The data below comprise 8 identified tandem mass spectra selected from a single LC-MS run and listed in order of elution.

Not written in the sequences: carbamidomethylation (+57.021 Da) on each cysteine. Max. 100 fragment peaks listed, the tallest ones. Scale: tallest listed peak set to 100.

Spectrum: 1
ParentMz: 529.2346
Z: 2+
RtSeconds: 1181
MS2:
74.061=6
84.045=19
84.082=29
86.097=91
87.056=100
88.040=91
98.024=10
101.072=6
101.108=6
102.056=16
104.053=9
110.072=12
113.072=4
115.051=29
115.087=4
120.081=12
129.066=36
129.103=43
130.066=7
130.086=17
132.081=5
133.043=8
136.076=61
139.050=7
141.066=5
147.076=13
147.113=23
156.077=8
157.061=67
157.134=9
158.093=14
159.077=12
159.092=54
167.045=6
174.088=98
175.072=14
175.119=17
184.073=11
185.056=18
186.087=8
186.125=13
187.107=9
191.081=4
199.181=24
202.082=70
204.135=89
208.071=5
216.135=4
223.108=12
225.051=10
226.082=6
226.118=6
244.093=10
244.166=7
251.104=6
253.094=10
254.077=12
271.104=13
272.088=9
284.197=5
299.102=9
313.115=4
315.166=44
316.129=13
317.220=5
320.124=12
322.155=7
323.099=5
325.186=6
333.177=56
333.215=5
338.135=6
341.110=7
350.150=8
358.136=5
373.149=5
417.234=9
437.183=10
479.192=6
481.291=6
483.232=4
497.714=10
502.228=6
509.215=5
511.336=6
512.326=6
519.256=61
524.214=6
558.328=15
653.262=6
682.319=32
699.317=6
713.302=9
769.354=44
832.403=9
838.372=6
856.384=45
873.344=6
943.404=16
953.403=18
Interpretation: NSSSYWEGK
Probability correct: 99%
Share of listed intensity explained: 63%
Backbone bonds with an ion: 7 of 8
Assignments: imm E-18 84.05, imm K-17 84.08, a1 87.06, imm K 101.11, imm E 102.06, y1-18 129.10, y1-17 130.09, imm Y 136.08, SS-28 internal 147.08, y1 147.11, SS-18 internal 157.06, imm W 159.09, a2 174.09, SS internal 175.07, b2-18 184.07, b2-17 185.06, y2-18 186.13, y2-17 187.11, b2 202.08, y2 204.14, SY-28 internal 223.11, SY internal 251.10, b3-18 271.10, b3-17 272.09, y3-18 315.17, WE internal 316.13, SSY-18 internal 320.12, YW-28 internal 322.16, y3 333.18, SSY internal 338.14, YW internal 350.15, b4-18 358.14, WEG internal 373.15, SYW internal 437.18, YWE internal 479.19, y4-17 502.23, y4 519.26, SSYW internal 524.21, y5 682.32, y6 769.35, y7-18 838.37, y7 856.38

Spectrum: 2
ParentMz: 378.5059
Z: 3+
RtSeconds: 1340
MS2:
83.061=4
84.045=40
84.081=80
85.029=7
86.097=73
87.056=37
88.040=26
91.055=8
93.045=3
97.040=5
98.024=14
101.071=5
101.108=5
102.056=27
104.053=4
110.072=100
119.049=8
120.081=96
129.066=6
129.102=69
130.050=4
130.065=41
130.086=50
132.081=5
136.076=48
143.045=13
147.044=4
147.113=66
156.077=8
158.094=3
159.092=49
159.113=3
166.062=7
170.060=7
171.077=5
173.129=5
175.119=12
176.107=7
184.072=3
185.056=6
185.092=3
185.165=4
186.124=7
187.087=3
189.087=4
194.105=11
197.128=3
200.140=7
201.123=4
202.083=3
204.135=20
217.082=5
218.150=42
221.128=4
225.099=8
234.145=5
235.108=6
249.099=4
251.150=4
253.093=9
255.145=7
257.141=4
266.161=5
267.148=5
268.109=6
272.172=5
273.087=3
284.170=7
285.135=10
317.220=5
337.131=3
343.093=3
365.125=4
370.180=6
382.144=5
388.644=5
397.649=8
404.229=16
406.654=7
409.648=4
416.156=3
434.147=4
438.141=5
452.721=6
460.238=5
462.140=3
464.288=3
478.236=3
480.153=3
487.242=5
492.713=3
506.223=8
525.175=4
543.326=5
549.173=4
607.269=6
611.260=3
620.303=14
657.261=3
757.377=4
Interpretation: NDFHSEWAK
Probability correct: 99%
Share of listed intensity explained: 57%
Backbone bonds with an ion: 5 of 8
Assignments: imm E-18 84.05, imm K-17 84.08, a1 87.06, imm D 88.04, imm K 101.11, imm E 102.06, imm H 110.07, imm F 120.08, y1-18 129.10, y1-17 130.09, y1 147.11, imm W 159.09, y3-17(2+) 194.11, y2-18 200.14, y2-17 201.12, a2 202.08, y2 218.15, y6-18(2+) 370.18, y3 404.23, y7(2+) 452.72, y5 620.30

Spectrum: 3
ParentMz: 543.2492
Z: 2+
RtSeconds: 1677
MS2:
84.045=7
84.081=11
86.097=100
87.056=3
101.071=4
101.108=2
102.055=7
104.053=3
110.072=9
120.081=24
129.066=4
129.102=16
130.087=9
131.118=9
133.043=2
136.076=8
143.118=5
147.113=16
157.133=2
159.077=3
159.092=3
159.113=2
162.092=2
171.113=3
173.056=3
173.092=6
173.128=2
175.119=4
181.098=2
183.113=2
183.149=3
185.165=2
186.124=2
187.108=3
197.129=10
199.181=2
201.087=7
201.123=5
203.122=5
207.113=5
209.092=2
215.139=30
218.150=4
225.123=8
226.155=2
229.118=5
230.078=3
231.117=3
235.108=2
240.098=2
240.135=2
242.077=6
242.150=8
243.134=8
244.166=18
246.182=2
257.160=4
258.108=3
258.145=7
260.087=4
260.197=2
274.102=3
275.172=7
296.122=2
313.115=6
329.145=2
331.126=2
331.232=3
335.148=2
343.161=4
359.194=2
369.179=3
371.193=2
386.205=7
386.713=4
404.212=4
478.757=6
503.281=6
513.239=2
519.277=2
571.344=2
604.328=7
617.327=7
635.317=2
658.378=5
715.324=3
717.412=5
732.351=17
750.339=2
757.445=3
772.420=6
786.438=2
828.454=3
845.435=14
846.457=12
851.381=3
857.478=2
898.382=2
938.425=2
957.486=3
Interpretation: FSTDTSNWK
Probability correct: 90%
Share of listed intensity explained: 16%
Backbone bonds with an ion: 5 of 8
Assignments: imm K-17 84.08, imm N 87.06, imm K 101.11, imm F 120.08, y1-18 129.10, y1-17 130.09, y1 147.11, imm W 159.09, a2 207.11, b2 235.11, y5 635.32, y6 750.34, y7 851.38, y8 938.43

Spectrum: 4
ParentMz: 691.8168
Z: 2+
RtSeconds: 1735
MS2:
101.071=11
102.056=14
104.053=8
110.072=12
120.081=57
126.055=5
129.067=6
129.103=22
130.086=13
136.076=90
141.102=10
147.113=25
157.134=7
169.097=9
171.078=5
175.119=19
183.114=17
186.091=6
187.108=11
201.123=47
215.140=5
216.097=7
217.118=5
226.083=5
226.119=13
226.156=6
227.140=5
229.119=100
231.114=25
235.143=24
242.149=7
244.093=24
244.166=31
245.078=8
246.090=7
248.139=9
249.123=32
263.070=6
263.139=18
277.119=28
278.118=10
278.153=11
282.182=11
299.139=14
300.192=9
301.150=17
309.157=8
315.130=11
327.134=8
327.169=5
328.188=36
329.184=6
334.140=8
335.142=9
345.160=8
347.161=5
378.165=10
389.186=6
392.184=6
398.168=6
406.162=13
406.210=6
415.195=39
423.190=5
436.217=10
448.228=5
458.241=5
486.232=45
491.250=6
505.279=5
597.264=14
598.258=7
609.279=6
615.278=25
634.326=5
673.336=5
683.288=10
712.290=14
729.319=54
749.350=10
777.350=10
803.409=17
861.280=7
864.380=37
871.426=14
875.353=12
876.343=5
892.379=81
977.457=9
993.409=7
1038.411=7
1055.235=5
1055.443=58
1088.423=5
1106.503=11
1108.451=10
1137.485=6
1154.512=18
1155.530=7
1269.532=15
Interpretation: FEEISSCHFAR
Probability correct: 98%
Share of listed intensity explained: 17%
Backbone bonds with an ion: 6 of 10
Assignments: imm E 102.06, imm H 110.07, imm F 120.08, y1 175.12, a2 249.12, b2 277.12, a3 378.17, b3 406.16, y10-18(2+) 609.28, precursor-17(2+) 683.29, y6 777.35, y7 864.38, y8 977.46, y9 1106.50, b9 1137.49

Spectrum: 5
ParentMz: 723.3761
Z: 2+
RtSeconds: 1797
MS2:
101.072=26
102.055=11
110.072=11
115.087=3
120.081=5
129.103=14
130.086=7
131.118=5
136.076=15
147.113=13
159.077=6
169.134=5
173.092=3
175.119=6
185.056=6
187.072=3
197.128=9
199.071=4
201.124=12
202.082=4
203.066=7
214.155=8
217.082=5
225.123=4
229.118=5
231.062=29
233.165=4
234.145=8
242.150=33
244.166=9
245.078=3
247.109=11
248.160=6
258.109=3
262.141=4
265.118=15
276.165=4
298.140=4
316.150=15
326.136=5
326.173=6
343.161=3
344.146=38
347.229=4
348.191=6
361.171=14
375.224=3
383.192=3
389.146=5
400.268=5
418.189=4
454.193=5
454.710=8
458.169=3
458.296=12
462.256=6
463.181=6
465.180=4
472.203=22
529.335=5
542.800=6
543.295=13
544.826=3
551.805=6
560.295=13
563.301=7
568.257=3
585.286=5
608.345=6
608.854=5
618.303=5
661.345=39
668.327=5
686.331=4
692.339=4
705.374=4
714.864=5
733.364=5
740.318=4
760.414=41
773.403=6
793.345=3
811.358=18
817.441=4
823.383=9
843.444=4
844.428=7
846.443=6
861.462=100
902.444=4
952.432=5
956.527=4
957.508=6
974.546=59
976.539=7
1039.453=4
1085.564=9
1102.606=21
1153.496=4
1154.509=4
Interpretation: DDLQLTVTCRPK
Probability correct: 99%
Share of listed intensity explained: 61%
Backbone bonds with an ion: 10 of 11
Assignments: imm Q 101.07, y1-18 129.10, y1-17 130.09, y1 147.11, TV internal 201.12, a2 203.07, LQ-28 internal 214.16, DL internal 229.12, b2 231.06, LQ internal 242.15, y2 244.17, a3 316.15, b3-18 326.14, b3 344.15, y3 400.27, TCR internal 418.19, b4-18 454.19, b4 472.20, y9-18(2+) 542.80, y9-17(2+) 543.30, y9(2+) 551.81, y4 560.30, b5-17 568.26, b5 585.29, y10(2+) 608.35, y5 661.35, b6-18 668.33, b6 686.33, precursor-17(2+) 714.86, y6 760.41, y7-18 843.44, y7-17 844.43, y7 861.46, y8-18 956.53, y8 974.55, y9 1102.61

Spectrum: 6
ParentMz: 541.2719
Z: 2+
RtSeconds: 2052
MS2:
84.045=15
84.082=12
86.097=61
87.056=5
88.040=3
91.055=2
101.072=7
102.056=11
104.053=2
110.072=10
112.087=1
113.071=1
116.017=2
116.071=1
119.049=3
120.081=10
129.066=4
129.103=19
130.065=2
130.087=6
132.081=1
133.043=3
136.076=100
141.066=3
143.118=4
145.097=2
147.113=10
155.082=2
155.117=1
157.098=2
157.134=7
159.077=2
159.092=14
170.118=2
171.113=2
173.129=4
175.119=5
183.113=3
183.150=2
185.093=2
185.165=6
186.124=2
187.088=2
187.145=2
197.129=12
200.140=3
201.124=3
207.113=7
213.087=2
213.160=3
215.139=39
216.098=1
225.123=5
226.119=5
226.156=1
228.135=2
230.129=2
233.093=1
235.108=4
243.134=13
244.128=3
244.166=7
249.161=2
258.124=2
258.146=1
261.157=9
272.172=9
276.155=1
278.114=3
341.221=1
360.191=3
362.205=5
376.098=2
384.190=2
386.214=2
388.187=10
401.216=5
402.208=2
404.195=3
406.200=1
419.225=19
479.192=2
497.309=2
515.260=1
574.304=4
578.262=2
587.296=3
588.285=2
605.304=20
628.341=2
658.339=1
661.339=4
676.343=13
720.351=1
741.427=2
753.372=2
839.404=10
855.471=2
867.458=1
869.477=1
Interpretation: ELYAWGTNK
Probability correct: 99%
Share of listed intensity explained: 68%
Backbone bonds with an ion: 7 of 8
Assignments: imm E-18 84.05, imm K-17 84.08, imm L/I 86.10, imm N 87.06, a1 102.06, y1-18 129.10, y1-17 130.09, imm Y 136.08, GT-18 internal 141.07, y1 147.11, GT internal 159.08, imm W 159.09, YA-28 internal 207.11, a2 215.14, TN internal 216.10, b2-18 225.12, AW-28 internal 230.13, YA internal 235.11, b2 243.13, y2-17 244.13, AW internal 258.12, y2 261.16, y3 362.21, b3-18 388.19, y4-18 401.22, b3 406.20, y4 419.23, y5-18 587.30, y5-17 588.29, y5 605.30, y6-18 658.34, y6 676.34, y7 839.40

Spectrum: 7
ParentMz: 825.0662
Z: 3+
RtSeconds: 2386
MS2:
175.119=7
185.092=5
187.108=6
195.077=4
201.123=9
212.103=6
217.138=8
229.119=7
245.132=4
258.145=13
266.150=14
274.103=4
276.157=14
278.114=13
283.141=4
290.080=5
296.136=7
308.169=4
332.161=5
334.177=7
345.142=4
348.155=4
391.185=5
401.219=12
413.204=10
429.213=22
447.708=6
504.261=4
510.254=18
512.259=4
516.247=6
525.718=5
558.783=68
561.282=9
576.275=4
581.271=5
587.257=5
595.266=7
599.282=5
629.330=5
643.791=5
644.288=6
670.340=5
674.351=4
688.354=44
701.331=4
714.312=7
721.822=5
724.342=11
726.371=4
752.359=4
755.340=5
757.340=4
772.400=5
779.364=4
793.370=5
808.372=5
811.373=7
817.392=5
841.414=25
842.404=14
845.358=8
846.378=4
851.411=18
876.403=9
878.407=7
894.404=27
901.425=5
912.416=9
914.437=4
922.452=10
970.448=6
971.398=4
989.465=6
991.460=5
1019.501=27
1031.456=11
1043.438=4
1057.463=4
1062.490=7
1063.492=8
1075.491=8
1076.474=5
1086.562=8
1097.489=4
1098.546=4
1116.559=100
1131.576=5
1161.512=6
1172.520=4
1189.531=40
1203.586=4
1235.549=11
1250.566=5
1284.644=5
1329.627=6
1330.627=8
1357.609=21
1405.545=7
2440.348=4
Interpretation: ASHPPAYSTYNPAPPAYPSLDEK
Probability correct: 99%
Share of listed intensity explained: 66%
Backbone bonds with an ion: 16 of 22
Assignments: PS internal 185.09, SL internal 201.12, NP internal 212.10, LD internal 229.12, y2-18 258.15, PPA internal 266.15, y2 276.16, YN internal 278.11, NPA internal 283.14, b3 296.14, PAY internal 332.16, YPS internal 348.16, y3 391.19, PSLD internal 413.20, PPAY internal 429.21, b9-18(2+) 447.71, y4 504.26, y9(2+) 510.25, PPAYS internal 516.25, y10(2+) 558.78, b6 561.28, b11(2+) 595.27, PAYPSL internal 629.33, b12(2+) 643.79, b12(2+) 13C 644.29, y6-18 670.34, y6 688.35, b7 724.34, b8-18 793.37, b8 811.37, y7 851.41, b9-18 894.40, b9 912.42, y8 922.45, y9 1019.50, b10-18 1057.46, b10 1075.49, y10-18 1098.55, y10 1116.56, b11-17 1172.52, b11 1189.53, y12 1284.64, a13 1329.63, a13 13C 1330.63, b13 1357.61

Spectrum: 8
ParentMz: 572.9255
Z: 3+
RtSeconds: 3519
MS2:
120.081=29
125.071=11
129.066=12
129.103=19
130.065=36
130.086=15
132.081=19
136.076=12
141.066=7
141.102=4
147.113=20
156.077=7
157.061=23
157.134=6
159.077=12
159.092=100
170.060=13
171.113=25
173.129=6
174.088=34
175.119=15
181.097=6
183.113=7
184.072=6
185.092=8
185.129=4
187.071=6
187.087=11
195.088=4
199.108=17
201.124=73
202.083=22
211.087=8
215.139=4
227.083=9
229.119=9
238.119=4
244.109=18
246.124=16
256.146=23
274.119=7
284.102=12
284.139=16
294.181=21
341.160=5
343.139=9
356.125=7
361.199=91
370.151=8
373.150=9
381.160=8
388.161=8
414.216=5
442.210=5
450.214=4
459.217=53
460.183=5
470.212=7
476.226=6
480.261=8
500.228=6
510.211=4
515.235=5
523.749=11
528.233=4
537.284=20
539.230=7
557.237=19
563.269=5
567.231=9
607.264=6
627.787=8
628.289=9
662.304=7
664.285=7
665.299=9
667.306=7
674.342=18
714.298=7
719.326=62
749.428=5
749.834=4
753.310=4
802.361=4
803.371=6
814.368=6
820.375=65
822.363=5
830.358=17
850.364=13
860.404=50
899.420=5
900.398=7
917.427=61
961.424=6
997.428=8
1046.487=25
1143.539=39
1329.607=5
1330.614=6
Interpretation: NSWGEPWGEHGWFK
Probability correct: 99%
Share of listed intensity explained: 35%
Backbone bonds with an ion: 10 of 13
Assignments: imm F 120.08, y1-18 129.10, y1-17 130.09, y1 147.11, imm W 159.09, a2 174.09, b2-18 184.07, b2 202.08, y2 294.18, PWG internal 341.16, b3-18 370.15, WGE internal 373.15, b3 388.16, SWGE internal 460.18, y3 480.26, WGEH internal 510.21, y8-17(2+) 515.24, y8(2+) 523.75, HGWF internal 528.23, y4 537.28, y9-18(2+) 563.27, PWGEH internal 607.26, y10-18(2+) 627.79, y10-18(2+) 13C 628.29, PWGEHG internal 664.29, y11(2+) 665.30, y5 674.34, y12-17(2+) 749.83, y7 860.40, y8 1046.49, y9 1143.54, y11 1329.61, y11 13C 1330.61

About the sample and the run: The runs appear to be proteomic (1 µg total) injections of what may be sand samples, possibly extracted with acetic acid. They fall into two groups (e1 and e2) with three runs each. Protein cleavage by trypsin. Fragmentation: HCD.